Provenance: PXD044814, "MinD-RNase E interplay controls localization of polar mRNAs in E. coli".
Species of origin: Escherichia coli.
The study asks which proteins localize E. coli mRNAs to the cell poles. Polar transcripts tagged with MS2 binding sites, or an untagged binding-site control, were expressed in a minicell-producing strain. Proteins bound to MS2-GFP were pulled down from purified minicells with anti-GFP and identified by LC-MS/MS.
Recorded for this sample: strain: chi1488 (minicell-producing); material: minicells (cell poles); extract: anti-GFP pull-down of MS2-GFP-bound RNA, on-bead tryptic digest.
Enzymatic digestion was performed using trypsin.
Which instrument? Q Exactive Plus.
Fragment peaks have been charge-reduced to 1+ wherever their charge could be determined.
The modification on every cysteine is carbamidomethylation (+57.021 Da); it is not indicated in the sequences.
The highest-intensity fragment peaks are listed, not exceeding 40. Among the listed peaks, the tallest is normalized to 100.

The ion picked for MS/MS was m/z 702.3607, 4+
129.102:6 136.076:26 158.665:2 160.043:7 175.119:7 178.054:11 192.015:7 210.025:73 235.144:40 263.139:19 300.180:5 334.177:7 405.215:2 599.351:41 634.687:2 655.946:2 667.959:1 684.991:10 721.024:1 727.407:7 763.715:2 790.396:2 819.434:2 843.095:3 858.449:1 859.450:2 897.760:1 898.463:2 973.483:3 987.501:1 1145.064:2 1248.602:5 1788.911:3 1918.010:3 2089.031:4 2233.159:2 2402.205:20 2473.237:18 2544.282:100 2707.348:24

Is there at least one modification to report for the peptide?
No reportable modification.

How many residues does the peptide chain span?
26 amino acid residues.

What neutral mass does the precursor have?
2805.414 Da, where the mass equals 4 times (m/z − 1.00728).

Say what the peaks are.
175.12 = y1 +R | 599.35 = y5 | 300.18 = y5(2+) | 727.41 = y6 +Q | 858.45 = y7 +M | 987.50 = y8 +E | 1248.60 = y10 +FN | 859.45 = y15(2+) | 1788.91 = y16 +A | 2089.03 = y19 +GDK | 1145.06 = y21(2+) +EA | 763.72 = y21(3+) | 2402.21 = y22 +I | 2473.24 = y23 +A | 2544.28 = y24 +A | 2707.35 = y25 +Y | 263.14 = b2 +VY | 334.18 = b3 +A | 405.22 = b4 +A | 235.14 = a2 | 136.08 = imm(Y)

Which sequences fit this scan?
VYAAIEAGDKAAAQKAFNEMQPIVDR
Assignment confidence: 99%

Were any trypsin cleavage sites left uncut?
2 left uncut: after K10 and K15.

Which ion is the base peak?
m/z 2544.282 corresponds to y24, i.e. the last 24 residues (AAIEAGDKAAAQKAFNEMQPIVDR), charge 1+.

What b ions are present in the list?
b2, b3 and b4.